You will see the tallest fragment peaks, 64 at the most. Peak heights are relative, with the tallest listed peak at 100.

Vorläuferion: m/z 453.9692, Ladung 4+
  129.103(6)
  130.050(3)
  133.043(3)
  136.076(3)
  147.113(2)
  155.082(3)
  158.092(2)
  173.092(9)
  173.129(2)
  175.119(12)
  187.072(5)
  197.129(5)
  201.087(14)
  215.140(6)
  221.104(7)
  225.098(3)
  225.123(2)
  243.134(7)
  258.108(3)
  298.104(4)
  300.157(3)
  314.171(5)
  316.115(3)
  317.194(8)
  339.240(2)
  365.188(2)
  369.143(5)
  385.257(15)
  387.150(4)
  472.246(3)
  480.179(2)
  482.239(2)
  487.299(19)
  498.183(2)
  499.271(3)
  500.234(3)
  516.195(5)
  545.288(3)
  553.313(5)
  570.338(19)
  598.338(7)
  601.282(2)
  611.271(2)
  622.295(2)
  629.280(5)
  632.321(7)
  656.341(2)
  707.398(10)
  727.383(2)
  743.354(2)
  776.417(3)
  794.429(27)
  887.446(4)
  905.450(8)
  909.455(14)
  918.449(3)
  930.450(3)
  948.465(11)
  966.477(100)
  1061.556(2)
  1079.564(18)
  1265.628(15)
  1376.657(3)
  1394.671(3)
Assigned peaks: no ion series assigned
Match: no reliable match
Neutral mass: 1811.848 Da

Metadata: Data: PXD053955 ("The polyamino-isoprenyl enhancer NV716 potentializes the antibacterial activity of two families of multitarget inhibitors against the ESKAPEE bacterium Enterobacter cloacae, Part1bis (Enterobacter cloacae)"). This one is from Enterobacter cloacae. Sample conditions: strain: ATCC 23355; material: cell lysate; extract: streptavidin enrichment of click-labelled proteins. Proteins were proteolysed with trypsin. The peptides were measured on Q Exactive Plus. These are deconvoluted peaks, so an ion of higher charge, the precursor included, can appear at its 1+ m/z.